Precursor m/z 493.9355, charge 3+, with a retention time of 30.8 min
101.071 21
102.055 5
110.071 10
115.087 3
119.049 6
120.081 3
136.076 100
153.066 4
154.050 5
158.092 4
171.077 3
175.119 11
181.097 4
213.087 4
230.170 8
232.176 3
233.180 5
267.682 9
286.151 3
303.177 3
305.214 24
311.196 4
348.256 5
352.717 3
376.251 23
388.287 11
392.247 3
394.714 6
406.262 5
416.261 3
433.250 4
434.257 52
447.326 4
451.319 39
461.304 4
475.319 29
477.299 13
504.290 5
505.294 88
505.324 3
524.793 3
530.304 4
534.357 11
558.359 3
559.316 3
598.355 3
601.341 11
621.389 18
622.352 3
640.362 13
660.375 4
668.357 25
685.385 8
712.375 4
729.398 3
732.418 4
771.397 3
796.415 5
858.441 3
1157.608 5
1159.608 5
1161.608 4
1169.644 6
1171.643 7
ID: [TMTpro]-AVM[Oxidation]EQANLQR (prob. 99%)
Explained intensity: 25%
From protein: Heat shock 70 kDa protein 4L (HSPA4L, O95757)
Position in protein: 323-332
Protein's organism: Homo sapiens
Precursor neutral mass: 1478.785 Da
Matched peaks: 101.071 (Q immonium) | 102.055 (E immonium) | 158.092 (y1-NH3) | 175.119 (y1) | 286.151 (y2-NH3) | 303.177 (y2) | 305.214 (whole tag) | 348.256 (a1) | 376.251 (b1) | 416.261 (y3) | 447.326 (a2) | 475.319 (b2) | 530.304 (y4) | 558.359 (b3-CH4SO) | 601.341 (y5) | 622.352 (b3) | 712.375 (y6-NH3) | 729.398 (y6) | 858.441 (y7) | 1159.608 (b8-H2O)

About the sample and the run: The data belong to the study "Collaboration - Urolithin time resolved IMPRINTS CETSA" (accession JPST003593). The sample originates from Homo sapiens. Proteolysis was carried out with trypsin. Note that the data were acquired on Q Exactive with HCD fragmentation.